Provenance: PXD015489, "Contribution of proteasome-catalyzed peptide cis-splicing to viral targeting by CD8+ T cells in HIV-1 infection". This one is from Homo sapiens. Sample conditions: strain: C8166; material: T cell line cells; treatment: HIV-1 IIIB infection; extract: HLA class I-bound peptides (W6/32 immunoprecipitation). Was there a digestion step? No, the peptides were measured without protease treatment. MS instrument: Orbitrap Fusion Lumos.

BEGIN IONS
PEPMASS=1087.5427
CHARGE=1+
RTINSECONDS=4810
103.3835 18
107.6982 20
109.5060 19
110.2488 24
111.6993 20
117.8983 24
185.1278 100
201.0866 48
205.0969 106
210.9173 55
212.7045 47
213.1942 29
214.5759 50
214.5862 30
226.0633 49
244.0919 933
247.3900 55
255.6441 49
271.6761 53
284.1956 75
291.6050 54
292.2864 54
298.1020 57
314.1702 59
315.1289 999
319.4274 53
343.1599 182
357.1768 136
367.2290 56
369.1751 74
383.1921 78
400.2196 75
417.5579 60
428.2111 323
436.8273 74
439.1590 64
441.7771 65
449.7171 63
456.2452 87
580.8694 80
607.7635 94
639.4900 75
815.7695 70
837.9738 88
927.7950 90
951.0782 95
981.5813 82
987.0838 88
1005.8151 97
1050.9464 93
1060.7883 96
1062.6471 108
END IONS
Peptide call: NEALVDQLW (probable)
Formula: C49H74N12O16 | Error: +0.8 ppm | Bonds covered: 4 of 8 | Protein match: Transcription initiation factor TFIID subunit 2 (TAF2, Q6P1X5) | Position in protein: 946-954 | Measured neutral mass: 1086.535 Da
Assignments: 185.1278 internal AL | 201.0866 internal EA | 205.0969 y_1 | 244.0919 b_2 | 284.1956 internal ALV | 314.1702 internal EAL | 315.1289 b_3 | 343.1599 internal VDQ | 357.1768 internal DQL | 400.2196 a_4 | 428.2111 b_4 | 456.2452 internal LVDQ